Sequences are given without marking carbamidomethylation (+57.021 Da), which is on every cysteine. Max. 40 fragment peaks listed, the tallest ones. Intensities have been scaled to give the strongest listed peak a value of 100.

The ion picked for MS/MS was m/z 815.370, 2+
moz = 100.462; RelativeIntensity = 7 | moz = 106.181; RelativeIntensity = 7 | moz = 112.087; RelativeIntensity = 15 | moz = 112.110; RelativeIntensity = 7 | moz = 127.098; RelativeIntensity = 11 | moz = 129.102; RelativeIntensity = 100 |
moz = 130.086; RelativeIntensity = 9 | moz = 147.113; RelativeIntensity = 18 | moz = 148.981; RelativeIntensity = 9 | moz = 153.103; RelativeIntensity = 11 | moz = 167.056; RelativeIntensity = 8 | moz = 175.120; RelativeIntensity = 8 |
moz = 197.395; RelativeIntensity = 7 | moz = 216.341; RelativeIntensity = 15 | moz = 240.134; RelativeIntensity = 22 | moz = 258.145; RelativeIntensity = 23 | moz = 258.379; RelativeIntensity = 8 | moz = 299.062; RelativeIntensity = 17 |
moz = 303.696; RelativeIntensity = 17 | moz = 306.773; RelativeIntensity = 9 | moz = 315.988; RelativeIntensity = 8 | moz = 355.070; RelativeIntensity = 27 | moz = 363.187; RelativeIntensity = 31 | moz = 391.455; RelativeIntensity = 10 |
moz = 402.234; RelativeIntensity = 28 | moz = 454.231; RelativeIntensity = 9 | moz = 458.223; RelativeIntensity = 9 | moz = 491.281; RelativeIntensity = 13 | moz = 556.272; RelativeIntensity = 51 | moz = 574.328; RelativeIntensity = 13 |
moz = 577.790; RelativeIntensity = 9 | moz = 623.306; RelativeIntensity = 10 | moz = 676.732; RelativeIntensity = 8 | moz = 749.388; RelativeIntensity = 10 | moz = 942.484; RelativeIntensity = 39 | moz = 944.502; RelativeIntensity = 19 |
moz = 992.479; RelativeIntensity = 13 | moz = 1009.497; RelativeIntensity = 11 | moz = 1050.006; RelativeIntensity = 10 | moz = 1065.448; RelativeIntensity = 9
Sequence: not identified
Neutral mass: 1628.725 Da

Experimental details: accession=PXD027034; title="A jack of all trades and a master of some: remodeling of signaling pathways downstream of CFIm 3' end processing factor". Sample from Homo sapiens. Recorded for this sample: material: cultured cells (cell line). Measurements were performed with Q Exactive HF as the instrument.